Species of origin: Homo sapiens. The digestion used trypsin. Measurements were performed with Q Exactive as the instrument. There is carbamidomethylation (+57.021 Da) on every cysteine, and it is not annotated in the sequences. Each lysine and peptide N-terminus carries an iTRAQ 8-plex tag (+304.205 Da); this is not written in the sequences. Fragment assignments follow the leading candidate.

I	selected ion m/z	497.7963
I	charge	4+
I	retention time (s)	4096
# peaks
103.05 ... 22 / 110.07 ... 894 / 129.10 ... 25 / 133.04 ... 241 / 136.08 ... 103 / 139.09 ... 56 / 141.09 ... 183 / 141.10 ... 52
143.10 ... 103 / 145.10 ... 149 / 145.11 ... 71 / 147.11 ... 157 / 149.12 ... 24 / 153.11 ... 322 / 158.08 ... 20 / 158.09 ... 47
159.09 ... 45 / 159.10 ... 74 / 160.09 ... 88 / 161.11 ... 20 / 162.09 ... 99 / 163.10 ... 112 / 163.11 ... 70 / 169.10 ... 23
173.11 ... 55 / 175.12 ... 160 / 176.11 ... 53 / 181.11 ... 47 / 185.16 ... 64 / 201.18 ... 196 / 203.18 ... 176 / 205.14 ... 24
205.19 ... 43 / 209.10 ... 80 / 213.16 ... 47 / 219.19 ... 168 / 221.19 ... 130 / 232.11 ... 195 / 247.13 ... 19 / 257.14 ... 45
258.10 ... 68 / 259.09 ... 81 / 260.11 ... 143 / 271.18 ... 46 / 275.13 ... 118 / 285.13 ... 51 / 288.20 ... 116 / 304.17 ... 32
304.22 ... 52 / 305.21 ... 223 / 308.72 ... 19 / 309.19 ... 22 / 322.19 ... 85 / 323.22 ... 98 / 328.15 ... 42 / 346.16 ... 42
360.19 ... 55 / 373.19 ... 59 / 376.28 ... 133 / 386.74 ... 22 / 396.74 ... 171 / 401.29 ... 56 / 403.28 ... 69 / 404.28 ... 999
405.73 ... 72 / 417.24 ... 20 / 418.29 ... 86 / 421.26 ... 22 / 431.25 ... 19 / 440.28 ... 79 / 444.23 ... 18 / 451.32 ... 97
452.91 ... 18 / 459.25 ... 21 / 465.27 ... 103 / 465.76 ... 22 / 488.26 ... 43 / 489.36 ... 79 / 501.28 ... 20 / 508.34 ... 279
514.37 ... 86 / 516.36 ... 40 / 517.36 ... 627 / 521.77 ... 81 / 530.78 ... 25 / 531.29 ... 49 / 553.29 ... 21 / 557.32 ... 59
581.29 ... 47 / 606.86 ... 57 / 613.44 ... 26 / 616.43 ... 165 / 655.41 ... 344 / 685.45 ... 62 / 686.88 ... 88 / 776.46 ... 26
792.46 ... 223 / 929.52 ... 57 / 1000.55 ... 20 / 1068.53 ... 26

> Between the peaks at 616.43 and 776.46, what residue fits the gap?
Gap: 160.03 | Match: cysteine (C) with carbamidomethylation | Residue mass: 160.03

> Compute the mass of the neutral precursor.
The value is 1987.156 Da, the product of (m/z − 1.00728) and 4.

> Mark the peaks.
451.32 [y1] | 508.34 [y2] | 655.41 [y3] | 792.46 [y4] | 396.74 [y4^2] | 929.52 [y5] | 465.27 [y5^2] | 1000.55 [y6] | 557.32 [y7^2] | 606.86 [y8^2] | 686.88 [y9^2] | 404.28 [b1] | 517.36 [b2] | 616.43 [b3] | 776.46 [b4] | 376.28 [a1] | 489.36 [a2] | 181.11 [internal AH-CO] | 185.16 [internal LV-CO] | 209.10 [internal AH] | 213.16 [internal LV] | 232.11 [internal VC-CO] | 247.13 [internal HH-CO] | 257.14 [internal HF-CO] | 260.11 [internal VC] | 275.13 [internal HH] | 285.13 [internal HF] | 322.19 [internal LAH] | 346.16 [internal AHH] | 373.19 [internal LVC] | 421.26 [internal VLAH] | 459.25 [internal LAHH] | 110.07 [imm H] | 133.04 [imm C(cam)]

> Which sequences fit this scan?
VLVCVLAHHFGK (confidence 99%)

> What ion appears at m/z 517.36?
Identity of m/z 517.36: b2 - the first 2 residues (VL), charge 1+.

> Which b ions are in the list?
b1, b2, b3 and b4.

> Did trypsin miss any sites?
It has none.

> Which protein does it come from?
Hemoglobin subunit beta (HBB, P68871), residues 110 to 121.